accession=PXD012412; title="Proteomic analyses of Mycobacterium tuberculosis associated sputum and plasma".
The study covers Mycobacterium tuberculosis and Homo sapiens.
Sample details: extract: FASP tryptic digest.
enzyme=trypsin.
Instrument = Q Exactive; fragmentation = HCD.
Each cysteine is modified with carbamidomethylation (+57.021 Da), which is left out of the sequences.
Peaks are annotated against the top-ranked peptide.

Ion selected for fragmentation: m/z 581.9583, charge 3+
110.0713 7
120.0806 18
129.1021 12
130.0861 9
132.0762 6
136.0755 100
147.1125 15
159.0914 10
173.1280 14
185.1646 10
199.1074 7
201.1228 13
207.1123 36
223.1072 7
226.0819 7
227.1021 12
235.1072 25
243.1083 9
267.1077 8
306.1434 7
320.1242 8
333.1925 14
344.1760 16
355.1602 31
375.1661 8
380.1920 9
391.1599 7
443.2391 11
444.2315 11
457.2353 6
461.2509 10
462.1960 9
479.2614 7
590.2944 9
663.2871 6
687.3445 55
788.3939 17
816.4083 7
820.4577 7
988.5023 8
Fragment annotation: 147.1125 [y1 +K] | 333.1925 [y2 +W] | 461.2509 [y3 +Q] | 590.2944 [y4 +E] | 687.3445 [y5 +P] | 344.1760 [y5²⁺] | 788.3939 [y6 +T] | 988.5023 [y8 +SL] | 235.1072 [b2 +YA] | 306.1434 [b3 +A] | 129.1021 [y1-H2O] | 130.0861 [y1-NH3] | 443.2391 [y3-H2O] | 375.1661 [b4-H2O] | 462.1960 [b5-H2O] | 207.1123 [a2] | 173.1280 [int. LS-CO] | 199.1074 [int. TP] | 201.1228 [int. LS] | 227.1021 [int. PE] | 355.1602 [int. PEQ] | 136.0755 [Y immonium] | 159.0914 [W immonium]
First choice: YAASSYLSLTPEQWK (99%)
Error: +0.9 ppm
Share of listed intensity explained: 76%
Bonds covered: 9 of 14
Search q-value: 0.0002
Observed mass: 1742.853 Da